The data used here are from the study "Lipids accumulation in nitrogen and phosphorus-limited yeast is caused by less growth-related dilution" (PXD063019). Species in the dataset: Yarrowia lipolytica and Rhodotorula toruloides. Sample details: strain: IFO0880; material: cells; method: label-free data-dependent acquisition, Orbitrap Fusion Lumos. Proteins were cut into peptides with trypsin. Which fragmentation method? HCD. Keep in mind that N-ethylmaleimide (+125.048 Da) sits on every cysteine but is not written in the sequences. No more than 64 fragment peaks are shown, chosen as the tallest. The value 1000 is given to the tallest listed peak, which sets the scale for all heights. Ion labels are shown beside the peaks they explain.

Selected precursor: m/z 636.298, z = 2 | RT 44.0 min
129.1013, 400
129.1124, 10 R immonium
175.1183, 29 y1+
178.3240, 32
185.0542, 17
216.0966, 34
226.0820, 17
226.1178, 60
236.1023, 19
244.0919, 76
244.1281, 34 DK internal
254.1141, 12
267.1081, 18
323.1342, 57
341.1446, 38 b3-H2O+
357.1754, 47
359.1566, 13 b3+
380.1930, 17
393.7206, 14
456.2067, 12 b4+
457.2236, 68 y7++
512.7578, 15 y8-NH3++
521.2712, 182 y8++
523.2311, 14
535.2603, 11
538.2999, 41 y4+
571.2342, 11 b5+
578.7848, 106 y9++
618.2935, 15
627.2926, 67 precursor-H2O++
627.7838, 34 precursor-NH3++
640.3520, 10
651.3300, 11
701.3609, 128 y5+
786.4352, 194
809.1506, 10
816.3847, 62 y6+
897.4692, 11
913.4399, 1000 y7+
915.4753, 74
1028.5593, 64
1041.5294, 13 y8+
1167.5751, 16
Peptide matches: {"DDKPDYSYLR": "99%"}
Modifications: none | Formula: C56H82N14O20 | Explained intensity: 60% | Bonds covered: 7 of 9 | Measured neutral mass: 1270.581 Da | Cleavage: one end was not made by the enzyme